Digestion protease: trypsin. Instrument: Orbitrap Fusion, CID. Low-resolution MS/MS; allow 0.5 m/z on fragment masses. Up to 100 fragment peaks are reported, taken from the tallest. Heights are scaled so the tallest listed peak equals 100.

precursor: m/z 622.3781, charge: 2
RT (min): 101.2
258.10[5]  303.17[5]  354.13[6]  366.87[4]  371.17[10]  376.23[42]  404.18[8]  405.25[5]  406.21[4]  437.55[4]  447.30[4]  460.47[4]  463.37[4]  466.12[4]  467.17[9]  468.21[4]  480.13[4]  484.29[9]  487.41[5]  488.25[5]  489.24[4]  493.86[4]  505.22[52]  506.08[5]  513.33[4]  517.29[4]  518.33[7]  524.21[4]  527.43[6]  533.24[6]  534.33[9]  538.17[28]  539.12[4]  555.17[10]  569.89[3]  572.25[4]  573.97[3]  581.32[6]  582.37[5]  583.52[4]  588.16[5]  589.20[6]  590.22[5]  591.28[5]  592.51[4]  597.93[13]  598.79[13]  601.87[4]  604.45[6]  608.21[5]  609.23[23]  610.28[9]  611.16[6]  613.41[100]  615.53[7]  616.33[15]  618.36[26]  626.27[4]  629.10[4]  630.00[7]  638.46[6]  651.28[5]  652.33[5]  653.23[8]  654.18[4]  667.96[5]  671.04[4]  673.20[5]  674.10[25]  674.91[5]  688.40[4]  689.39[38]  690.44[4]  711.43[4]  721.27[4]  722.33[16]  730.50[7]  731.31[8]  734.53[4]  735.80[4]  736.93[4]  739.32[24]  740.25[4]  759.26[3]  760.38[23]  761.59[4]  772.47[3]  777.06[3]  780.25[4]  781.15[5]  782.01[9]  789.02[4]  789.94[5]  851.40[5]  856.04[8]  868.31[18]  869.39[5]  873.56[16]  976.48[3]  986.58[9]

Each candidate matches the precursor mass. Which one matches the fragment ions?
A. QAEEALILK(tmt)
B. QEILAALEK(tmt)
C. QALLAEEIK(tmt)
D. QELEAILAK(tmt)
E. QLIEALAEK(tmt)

The answer is QEILAALEK(tmt), option B. b and y ions that find a matching peak: 3 for A, 16 for B, 6 for C, 10 for D and 9 for E.

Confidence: 99%
Peak identities: 376.23 = y1; 505.22 = y2; 618.36 = y3; 689.39 = y4; 760.38 = y5; 873.56 = y6; 986.58 = y7; 258.10 = b2; 371.17 = b3; 484.29 = b4; 555.17 = b5; 626.27 = b6; 739.32 = b7; 868.31 = b8; 354.13 = b3-NH3; 467.17 = b4-NH3; 538.17 = b5-NH3; 609.23 = b6-NH3; 722.33 = b7-NH3; 851.40 = b8-NH3; 613.41 = prec-H2O 2+; 468.21 = b4-NH3 M+1; 506.08 = y2 M+1; 539.12 = b5-NH3 M+1; 610.28 = b6-NH3 M+1; 690.44 = y4 M+1; 740.25 = b7 M+1; 869.39 = b8 M+1